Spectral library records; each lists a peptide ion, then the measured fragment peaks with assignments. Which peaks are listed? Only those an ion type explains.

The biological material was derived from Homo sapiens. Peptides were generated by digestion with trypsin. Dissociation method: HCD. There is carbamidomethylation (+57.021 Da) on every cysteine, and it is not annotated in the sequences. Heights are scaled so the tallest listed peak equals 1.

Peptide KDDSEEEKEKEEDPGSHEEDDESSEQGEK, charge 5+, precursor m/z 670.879
110.07 (0.059) [H immonium] 129.10 (0.368) [y1-H2O] 130.09 (0.080) [y1-NH3] 147.11 (0.136) [y1] 189.09 (0.057) [internal-SE-CO] 199.07 (0.072) [internal-SE-H2O] 217.08 (0.115) [internal-SE] 245.08 (0.054) [internal-ED] 333.18 (0.369) [y3] 339.16 (0.129) [y6++]
359.16 (0.072) [b3] 373.67 (0.067) [y7-H2O++] 382.68 (0.137) [y7++] 443.23 (0.112) [y4-H2O] 444.21 (0.260) [y4-NH3] 461.24 (0.383) [y4] 531.23 (0.369) [b13+++] 572.27 (0.147) [y5-H2O] 575.23 (0.179) [b5] 587.24 (0.096) [y16+++]
590.28 (0.507) [y5] 609.78 (0.071) [b10++] 637.26 (0.060) [internal-PGSHEE] 657.28 (0.079) [b17+++] 659.31 (0.064) [y6-H2O] 667.28 (0.122) [parent-H2O^5] 667.48 (0.171) [parent-NH3^5] 667.68 (0.154) [parent-NH3^5 isotope] 667.88 (0.154) [parent-NH3^5 2nd isotope] 668.07 (0.066) [parent-NH3^5 3rd isotope]
677.32 (1.000) [y6] 700.30 (0.068) [b18+++] 704.28 (0.108) [b6] 738.83 (0.097) [b12++] 743.31 (0.074) [b19+++] 746.34 (0.089) [y7-H2O] 764.35 (0.860) [y7] 781.66 (0.123) [b20+++] 787.34 (0.103) [b13-H2O++] 787.83 (0.206) [b13-NH3++]
796.34 (0.992) [b13++] 820.00 (0.895) [b21+++] 833.32 (0.075) [b7] 863.01 (0.531) [b22+++] 871.35 (0.082) [y16-H2O++] 875.38 (0.059) [y8-H2O] 880.35 (0.348) [y16++] 892.02 (0.104) [b23+++] 893.39 (0.092) [y8] 916.89 (0.056) [b16++]
1123.44 (0.061) [y10]
Certainty: very high, 99%

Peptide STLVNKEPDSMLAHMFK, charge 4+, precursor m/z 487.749
110.07 (0.185) [H immonium] 120.08 (0.148) [F immonium] 129.10 (0.597) [y1-H2O] 130.09 (0.177) [y1-NH3] 147.11 (0.253) [y1] 161.09 (0.955) [a2] 171.08 (0.299) [b2-H2O] 185.17 (0.727) [internal-LV-CO] 187.14 (0.455) [internal-TL-CO] 189.09 (1.000) [b2]
197.13 (0.127) [internal-TL-H2O] 213.09 (0.217) [internal-PD] 213.16 (0.271) [internal-LV] 214.12 (0.133) [internal-VN] 215.14 (0.158) [internal-TL] 243.15 (0.445) [internal-NK] 269.11 (0.160) [internal-HM] 281.64 (0.188) [y4++] 284.16 (0.611) [b3-H2O] 294.18 (0.358) [y2]
300.12 (0.140) [internal-PDS] 302.17 (0.064) [b3] 317.17 (0.099) [y5++] 322.19 (0.140) [internal-LAH] 340.14 (0.171) [internal-AHM] 354.18 (0.135) [internal-NKE-H2O] 372.19 (0.486) [internal-NKE] 373.71 (0.168) [y6++] 392.86 (0.204) [y10+++] 393.19 (0.291) [y10+++ isotope]
425.22 (0.414) [y3] 431.16 (0.058) [internal-PDSM] 439.23 (0.161) [y7++] 471.26 (0.319) [internal-VNKE] 482.74 (0.121) [y8++] 483.24 (0.255) [parent-H2O++++] 483.50 (0.139) [parent-NH3++++] 516.59 (0.198) [y13+++] 516.92 (0.287) [y13+++ isotope] 540.26 (0.149) [y9++]
549.61 (0.302) [y14+++] 549.94 (0.392) [y14+++ isotope] 562.28 (0.546) [y4] 579.78 (0.062) [y10-H2O++] 587.30 (0.219) [y15+++] 587.64 (0.276) [y15+++ isotope] 588.78 (0.865) [y10++] 633.32 (0.996) [y5] 644.30 (0.228) [y11-H2O++] 644.79 (0.247) [y11-NH3++]
653.30 (0.158) [y11++] 717.35 (0.226) [y12++] 717.85 (0.236) [y12++ isotope] 746.40 (0.789) [y6] 765.87 (0.123) [y13-NH3++] 774.38 (0.545) [y13++] 823.91 (0.130) [y14++] 824.42 (0.166) [y14++ isotope] 877.44 (0.214) [y7] 964.48 (0.331) [y8]
1079.51 (0.211) [y9] 1176.56 (0.605) [y10] 1305.61 (0.162) [y11]
Certainty: very high, 99%

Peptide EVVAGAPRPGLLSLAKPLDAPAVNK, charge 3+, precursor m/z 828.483
200.14 (0.115) [internal-AK] 201.12 (0.422) [a2] 211.11 (0.061) [b2-H2O] 226.12 (0.068) [internal-GAP] 228.13 (0.026) [internal-VAG] 229.12 (0.348) [b2] 243.15 (0.026) [y2-H2O] 244.13 (0.041) [y2-NH3] 261.16 (0.189) [y2] 310.18 (0.058) [b3-H2O]
326.17 (0.048) [internal-PLD] 328.19 (0.070) [b3] 360.23 (0.040) [y3] 397.21 (0.049) [internal-PLDA] 462.76 (0.040) [y9++] 527.28 (0.037) [b6] 528.31 (0.240) [y5] 565.30 (0.055) [internal-PLDAPA] 599.35 (0.362) [y6] 714.37 (0.057) [y7]
752.44 (0.052) [y23+++] 822.48 (0.056) [parent-H2O+++] 924.52 (1.000) [y9] 979.08 (0.057) [y19++] 1043.11 (0.069) [y21++] 1043.61 (0.168) [y21++ isotope] 1052.60 (0.049) [y10] 1078.63 (0.060) [y22++] 1123.65 (0.054) [y11] 1128.16 (0.156) [y23++]
1247.70 (0.045) [b13] 1360.80 (0.070) [b14] 1403.83 (0.096) [a15] 1431.84 (0.360) [b15]
Certainty: very high, 99%